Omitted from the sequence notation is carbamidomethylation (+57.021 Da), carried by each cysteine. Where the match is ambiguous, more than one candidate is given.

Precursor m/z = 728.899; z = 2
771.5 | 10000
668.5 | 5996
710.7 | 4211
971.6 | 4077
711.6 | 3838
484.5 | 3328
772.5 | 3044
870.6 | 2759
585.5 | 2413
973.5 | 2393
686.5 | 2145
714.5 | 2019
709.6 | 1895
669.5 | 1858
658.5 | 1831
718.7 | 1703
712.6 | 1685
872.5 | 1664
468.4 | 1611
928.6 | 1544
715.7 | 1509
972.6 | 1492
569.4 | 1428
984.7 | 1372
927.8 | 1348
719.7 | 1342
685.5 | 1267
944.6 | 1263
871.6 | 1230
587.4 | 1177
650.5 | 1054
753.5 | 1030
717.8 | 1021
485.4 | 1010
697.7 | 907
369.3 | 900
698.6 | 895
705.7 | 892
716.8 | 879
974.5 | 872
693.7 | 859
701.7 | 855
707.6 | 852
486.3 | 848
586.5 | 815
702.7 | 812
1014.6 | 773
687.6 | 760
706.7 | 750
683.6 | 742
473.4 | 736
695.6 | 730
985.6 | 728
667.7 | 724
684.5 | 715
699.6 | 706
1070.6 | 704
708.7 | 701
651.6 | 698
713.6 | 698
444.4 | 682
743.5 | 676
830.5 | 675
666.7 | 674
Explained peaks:
y4 484.5
y5 585.5
y6 714.5
y7 771.5
y8 870.6
y9 971.6
b6 587.4
b7 686.5
b8 743.5
b9 872.5
b10 973.5
y7-H2O 753.5
b4-H2O 369.3
b5-H2O 468.4
b6-H2O 569.4
b7-H2O 668.5
a7 658.5
y4 isotope 485.4
y5 isotope 586.5
b7-H2O isotope 669.5
b7 isotope 687.6
y7 isotope 772.5
y8 isotope 871.6
y9 isotope 972.6
b10 isotope 974.5
Putative peptide: (ac)-LSGSVTVGETPVIR - leaning
Neutral mass: 1455.783 Da

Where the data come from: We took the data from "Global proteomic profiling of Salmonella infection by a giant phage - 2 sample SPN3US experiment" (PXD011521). The peptides result from digestion with trypsin. Instrument: LTQ Orbitrap Velos. Fragments were measured at unit resolution, so match them within 0.5 m/z.